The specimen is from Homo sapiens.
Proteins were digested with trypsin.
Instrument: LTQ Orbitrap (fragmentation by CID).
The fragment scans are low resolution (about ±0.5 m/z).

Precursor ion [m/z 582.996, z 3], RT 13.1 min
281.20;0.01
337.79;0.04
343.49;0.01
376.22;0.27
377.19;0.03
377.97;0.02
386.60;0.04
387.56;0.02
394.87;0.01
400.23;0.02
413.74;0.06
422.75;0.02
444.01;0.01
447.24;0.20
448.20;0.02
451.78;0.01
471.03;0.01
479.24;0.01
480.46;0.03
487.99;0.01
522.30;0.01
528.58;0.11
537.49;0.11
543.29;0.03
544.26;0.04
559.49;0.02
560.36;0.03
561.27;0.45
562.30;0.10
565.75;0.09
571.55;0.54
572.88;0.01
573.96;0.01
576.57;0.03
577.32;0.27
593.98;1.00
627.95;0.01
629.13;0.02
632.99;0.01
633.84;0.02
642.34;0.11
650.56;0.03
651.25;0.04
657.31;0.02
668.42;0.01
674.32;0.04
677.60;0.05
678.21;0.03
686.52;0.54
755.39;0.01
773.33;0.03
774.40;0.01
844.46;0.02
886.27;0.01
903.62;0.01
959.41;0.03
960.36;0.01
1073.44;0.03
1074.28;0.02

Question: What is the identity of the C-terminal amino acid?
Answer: Lysine [K].

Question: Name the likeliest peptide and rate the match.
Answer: [TMT6plex]-AVQTGSADNLNAK[TMT6plex], probability 99%

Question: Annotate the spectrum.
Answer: 593.98 (b10(2+)), 686.52 (b12(2+)), 561.27 (y3), 577.32 (p-H2O(3+)), 376.22 (y1), 447.24 (y2), 528.58 (b9-H2O(2+) or b9-NH3(2+)), 537.49 (b9(2+)), 562.30 (y3 M+1), 413.74 (b7-H2O(2+)), 544.26 (y3-NH3), 337.79 (y4(2+)), 959.41 (b8), 773.33 (b6), 377.19 (y1 M+1), 543.29 (y3-H2O), 1073.44 (b9), 400.23 (b2), 448.20 (y2 M+1), 1074.28 (b9 M+1), 960.36 (b8 M+1), 774.40 (b6 M+1)

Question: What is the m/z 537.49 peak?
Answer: m/z 537.49 is labelled b9(2+), which refers to the first 9 residues (AVQTGSADN), charge 2+.

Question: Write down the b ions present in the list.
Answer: b2, b6, b8, b9, b10 and b12.

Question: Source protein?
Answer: Protein LSM14 homolog B (LSM14B, Q9BX40), residues 160 to 172.